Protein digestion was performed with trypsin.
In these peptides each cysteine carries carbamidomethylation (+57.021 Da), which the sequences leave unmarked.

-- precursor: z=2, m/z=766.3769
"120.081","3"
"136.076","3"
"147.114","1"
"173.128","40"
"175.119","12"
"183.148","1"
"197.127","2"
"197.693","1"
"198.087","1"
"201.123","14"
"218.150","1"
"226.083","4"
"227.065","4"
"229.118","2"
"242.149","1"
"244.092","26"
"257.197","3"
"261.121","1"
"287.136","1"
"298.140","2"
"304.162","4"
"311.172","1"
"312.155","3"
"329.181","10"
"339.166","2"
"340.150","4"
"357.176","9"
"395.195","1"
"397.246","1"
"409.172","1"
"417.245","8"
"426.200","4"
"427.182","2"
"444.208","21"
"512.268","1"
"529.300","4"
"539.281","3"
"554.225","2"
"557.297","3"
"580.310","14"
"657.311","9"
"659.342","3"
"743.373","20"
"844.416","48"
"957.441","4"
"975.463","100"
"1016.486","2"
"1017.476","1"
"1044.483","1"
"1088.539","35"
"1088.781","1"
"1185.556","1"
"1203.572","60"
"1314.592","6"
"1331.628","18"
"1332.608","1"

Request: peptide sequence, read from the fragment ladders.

The neutral mass is 1530.739 Da for the 2+ precursor at m/z 766.3769.

From the C-terminus, the y series, with water plus one proton (19.018) as its origin:
y1 175.119: +156.101 = R
y2 304.162: +129.043 = E
y3 417.245: +113.083 = L/I
y4 580.310: +163.065 = Y
y5 743.373: +163.063 = Y
y6 844.416: +101.043 = T
y7 975.463: +131.047 = M
y8 1088.539: +113.076 = L/I
y9 1203.572: +115.033 = D
y10 1331.628: +128.056 = Q
Between the last y ion and the whole peptide (MH+): 200.12 = a gap that fits L/I + S, or T + V (order open)

b fragments, read from the N-terminus, starting with one proton (1.007):
b2 201.123: +200.116 = a gap that fits L/I + S, or T + V (order open)
b3 329.181: +128.058 = Q
b4 444.208: +115.027 = D
b5 557.297: +113.089 = L/I

That gives [200.116 Da]QDLMTYYLER; these steps do not settle the rest. Mass does not tell L from I, so L stands for either.

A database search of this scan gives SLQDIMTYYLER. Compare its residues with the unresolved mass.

The gap of 200.116 is SL, calculated 200.116.
The whole peptide comes to 1530.739 Da, against 1530.739 measured.

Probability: 99%
Explained peaks:
immonium Y 136.076
a2 173.128
y1 175.119
b2 201.123
int(DI) 229.118
int(LQ) 242.149
int(QD) 244.092
y2-NH3 287.136
y2 304.162
b3-H2O 311.172
b3-NH3 312.155
b3 329.181
int(LQD) 357.176
y3 417.245
b4-H2O 426.200
b4-NH3 427.182
b4 444.208
a5 529.300
b5-H2O 539.281
b5 557.297
y4 580.310
y10-H2O²⁺ 657.311
y5 743.373
y6 844.416
y7-H2O 957.441
y7 975.463
y8 1088.539
y9-H2O 1185.556
y9 1203.572
y10-NH3 1314.592
y10 1331.628